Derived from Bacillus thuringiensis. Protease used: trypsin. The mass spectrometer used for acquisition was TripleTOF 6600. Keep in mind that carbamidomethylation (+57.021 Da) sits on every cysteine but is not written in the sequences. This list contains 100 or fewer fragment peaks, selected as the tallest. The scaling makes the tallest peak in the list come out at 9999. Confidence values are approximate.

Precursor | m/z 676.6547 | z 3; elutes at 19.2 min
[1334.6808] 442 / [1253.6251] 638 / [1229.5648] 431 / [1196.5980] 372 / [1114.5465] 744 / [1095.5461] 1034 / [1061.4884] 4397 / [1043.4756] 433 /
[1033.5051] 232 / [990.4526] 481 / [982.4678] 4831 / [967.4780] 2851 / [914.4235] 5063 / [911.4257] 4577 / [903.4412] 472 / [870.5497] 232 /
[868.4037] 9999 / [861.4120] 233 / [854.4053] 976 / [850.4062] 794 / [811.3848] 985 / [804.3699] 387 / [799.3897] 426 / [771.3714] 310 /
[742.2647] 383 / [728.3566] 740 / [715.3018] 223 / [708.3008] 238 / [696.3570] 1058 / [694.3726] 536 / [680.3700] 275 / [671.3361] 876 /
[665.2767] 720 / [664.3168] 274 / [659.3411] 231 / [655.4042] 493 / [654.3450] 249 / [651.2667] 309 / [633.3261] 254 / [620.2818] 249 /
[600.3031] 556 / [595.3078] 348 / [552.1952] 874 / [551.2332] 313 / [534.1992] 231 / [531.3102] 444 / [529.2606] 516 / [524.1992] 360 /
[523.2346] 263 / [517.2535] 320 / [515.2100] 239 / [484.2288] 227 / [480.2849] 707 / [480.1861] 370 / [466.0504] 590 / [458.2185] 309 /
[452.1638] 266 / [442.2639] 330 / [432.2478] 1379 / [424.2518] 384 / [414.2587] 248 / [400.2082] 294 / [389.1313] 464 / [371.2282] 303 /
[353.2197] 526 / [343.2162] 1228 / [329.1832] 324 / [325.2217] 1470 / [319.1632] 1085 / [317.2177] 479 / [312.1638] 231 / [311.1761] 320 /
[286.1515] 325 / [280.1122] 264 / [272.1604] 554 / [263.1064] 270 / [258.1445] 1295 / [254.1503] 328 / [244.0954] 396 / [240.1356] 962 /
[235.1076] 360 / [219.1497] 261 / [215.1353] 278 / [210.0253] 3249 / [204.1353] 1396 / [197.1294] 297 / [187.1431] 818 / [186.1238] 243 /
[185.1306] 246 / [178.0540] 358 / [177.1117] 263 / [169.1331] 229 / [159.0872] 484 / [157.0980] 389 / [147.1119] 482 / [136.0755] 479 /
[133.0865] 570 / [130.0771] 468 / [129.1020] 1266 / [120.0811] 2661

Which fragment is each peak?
{"120.0811": "F immonium", "129.1020": "y1-H2O", "136.0755": "Y immonium", "147.1119": "y1", "157.0980": "VG internal", "186.1238": "y2-H2O", "204.1353": "y2", "240.1356": "KE-H2O internal", "244.0954": "GAD internal", "258.1445": "KE internal", "311.1761": "b3-H2O", "317.2177": "y3", "329.1832": "b3", "389.1313": "GDTD internal", "400.2082": "b9++", "480.2849": "y4", "529.2606": "b5", "595.3078": "y5", "600.3031": "b6", "671.3361": "b7", "696.3570": "y6", "728.3566": "b8", "799.3897": "b9", "811.3848": "y7", "850.4062": "y17++", "868.4037": "y8", "914.4235": "b10", "967.4780": "y9", "1043.4756": "b11-H2O", "1061.4884": "b11", "1114.5465": "y10", "1229.5648": "y11"}

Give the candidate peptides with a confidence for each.
AKEAEAAGADFVGDTDYIGK
P(correct): 99%

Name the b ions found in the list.
b3, b5, b6, b7, b8, b9, b10 and b11.

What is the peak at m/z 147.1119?
m/z 147.1119 = y1; the last residue (K), charge 1+.